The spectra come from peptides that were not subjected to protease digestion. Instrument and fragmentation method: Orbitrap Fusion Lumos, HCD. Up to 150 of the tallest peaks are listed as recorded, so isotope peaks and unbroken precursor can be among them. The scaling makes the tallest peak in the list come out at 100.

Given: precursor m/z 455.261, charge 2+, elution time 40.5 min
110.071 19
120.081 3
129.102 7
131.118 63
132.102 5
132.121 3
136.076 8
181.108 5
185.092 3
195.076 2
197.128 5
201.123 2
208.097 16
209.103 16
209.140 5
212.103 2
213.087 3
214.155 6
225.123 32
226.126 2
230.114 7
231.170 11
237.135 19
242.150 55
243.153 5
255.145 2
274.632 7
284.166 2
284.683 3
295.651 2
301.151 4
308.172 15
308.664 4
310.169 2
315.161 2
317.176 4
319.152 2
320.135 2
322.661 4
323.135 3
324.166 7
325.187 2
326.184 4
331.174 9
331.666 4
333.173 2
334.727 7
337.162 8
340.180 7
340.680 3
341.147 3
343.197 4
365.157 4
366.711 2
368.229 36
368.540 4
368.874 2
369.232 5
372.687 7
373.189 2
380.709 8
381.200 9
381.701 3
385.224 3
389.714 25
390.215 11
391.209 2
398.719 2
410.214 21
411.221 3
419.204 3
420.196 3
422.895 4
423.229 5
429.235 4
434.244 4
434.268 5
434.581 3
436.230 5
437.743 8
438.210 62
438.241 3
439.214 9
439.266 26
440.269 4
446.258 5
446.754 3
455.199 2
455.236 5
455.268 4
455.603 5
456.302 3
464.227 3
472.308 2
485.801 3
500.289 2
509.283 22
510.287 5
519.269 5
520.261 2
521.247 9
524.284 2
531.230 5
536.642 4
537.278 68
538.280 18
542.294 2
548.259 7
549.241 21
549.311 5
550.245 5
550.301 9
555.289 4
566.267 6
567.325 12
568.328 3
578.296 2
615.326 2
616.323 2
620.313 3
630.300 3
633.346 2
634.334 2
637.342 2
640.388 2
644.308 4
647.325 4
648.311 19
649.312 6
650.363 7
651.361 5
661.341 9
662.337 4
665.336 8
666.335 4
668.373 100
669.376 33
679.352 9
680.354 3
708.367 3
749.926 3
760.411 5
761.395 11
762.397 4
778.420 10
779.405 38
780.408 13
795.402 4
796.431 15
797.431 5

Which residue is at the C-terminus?
Leucine or isoleucine [L/I].

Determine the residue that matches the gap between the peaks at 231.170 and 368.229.
The gap equals 137.059 and corresponds to histidine (H), which has a residue mass of 137.059.

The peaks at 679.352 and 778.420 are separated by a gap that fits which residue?
The spacing comes out at 99.068. That corresponds to valine (V), residue mass 99.068.

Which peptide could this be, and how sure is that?
LQTQAHVI
Est. probability: 99%

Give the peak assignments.
110.071 (Imm-H), 132.102 (y1), 181.108 (AH-CO internal), 209.103 (AH internal), 209.140 (HV-CO internal), 212.103 (QT-H2O internal), 214.155 (a2), 225.123 (b2-NH3), 226.126 (b2-NH3 iso1), 230.114 (QT internal), 231.170 (y2), 237.135 (HV internal), 242.150 (b2), 243.153 (b2 iso1), 284.166 (y5++), 301.151 (TQA internal), 308.172 (AHV internal), 325.187 (b3-H2O), 331.174 (b6-H2O++), 331.666 (b6-NH3++), 337.162 (QAH internal), 340.180 (b6++), 340.680 (b6++ iso1), 343.197 (b3), 368.229 (y3), 369.232 (y3 iso1), 380.709 (b7-H2O++), 381.200 (b7-NH3++), 381.701 (b7-NH3++ iso1), 389.714 (b7++), 390.215 (b7++ iso1), 398.719 (y7++), 436.230 (QAHV internal), 438.210 (TQAH internal), 439.214 (TQAH internal iso1), 439.266 (y4), 440.269 (y4 iso1), 446.258 (precursor-H2O++), 524.284 (b5-H2O), 542.294 (b5), 550.301 (y5-NH3), 567.325 (y5), 568.328 (y5 iso1), 650.363 (y6-H2O), 651.361 (a6), 661.341 (b6-H2O), 668.373 (y6), 669.376 (y6 iso1), 679.352 (b6), 680.354 (b6 iso1), 760.411 (b7-H2O), 761.395 (b7-NH3), 762.397 (b7-NH3 iso1), 778.420 (b7), 779.405 (y7-NH3), 780.408 (y7-NH3 iso1), 796.431 (y7), 797.431 (y7 iso1)

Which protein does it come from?
A-kinase anchor protein 12 (AKAP12, Q02952), residues 1576 to 1583.

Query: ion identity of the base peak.
mz=668.373; ion=y6; description=the last 6 residues (TQAHVI), charge 1+

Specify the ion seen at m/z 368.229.
The peak at m/z 368.229 is assigned to y3, which represents the last 3 residues (HVI), charge 1+.